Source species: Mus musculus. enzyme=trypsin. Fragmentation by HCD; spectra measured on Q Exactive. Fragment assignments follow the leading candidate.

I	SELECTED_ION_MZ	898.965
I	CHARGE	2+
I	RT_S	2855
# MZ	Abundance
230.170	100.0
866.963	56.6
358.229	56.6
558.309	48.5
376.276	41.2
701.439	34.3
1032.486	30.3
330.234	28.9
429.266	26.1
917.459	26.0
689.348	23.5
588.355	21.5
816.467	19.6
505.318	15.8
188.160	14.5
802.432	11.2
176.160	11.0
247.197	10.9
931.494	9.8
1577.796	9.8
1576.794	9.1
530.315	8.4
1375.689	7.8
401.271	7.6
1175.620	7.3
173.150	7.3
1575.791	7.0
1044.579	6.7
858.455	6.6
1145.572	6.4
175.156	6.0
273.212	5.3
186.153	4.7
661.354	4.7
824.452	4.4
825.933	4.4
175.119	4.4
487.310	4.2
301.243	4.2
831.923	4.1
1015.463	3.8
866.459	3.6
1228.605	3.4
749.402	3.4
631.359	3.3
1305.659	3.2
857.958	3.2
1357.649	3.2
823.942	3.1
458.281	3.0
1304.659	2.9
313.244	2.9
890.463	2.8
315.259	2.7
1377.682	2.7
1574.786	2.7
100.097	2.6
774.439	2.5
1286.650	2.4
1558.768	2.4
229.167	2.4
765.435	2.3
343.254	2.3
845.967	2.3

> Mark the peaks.
376.276 y1 | 505.318 y2 | 765.435 y4 | 358.229 b1 | 429.266 b2 | 558.309 b3 | 689.348 b4 | 802.432 b5 | 917.459 b6 | 1032.486 b7 | 1145.572 b8 | 487.310 y2-H2O | 588.355 y3-CH4SO | 701.439 y4-CH4SO | 816.467 y5-CH4SO | 931.494 y6-CH4SO | 1044.579 y7-CH4SO | 1175.620 y8-CH4SO | 1304.659 y9-CH4SO | 1375.689 y10-CH4SO | 1015.463 b7-NH3 | 1228.605 b9-CH4SO | 1357.649 b10-CH4SO | 330.234 a1 | 401.271 a2 | 530.315 a3 | 661.354 a4 | 774.439 a5 | 866.963 parent-CH4SO++ | 230.170 tag ion | 1305.659 y9-CH4SO isotope

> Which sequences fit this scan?
* [TMT6plex]-QAEMLDDLM[Oxidation]EK[TMT6plex], 0.99